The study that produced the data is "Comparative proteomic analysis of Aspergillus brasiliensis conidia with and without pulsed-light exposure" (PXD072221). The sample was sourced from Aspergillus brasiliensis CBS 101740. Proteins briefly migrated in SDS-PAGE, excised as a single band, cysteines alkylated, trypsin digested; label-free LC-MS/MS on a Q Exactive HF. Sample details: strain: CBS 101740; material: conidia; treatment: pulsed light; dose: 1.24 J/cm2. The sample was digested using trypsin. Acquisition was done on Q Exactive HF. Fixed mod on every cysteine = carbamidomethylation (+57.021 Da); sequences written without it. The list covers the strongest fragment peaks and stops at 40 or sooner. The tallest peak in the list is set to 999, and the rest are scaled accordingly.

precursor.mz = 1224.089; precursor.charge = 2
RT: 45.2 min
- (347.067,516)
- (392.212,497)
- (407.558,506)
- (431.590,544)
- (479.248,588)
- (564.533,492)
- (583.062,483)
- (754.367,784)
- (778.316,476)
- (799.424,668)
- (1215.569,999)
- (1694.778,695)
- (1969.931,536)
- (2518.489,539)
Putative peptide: RASEILEQESYSNSVFQSGTSK, 0.60; alternatively something unlisted, 0.40
Precursor neutral mass: 2446.163 Da
Ion assignments:
392.212 y4
479.248 y5
754.367 y7
799.424 b7
1215.569 p-NH3²⁺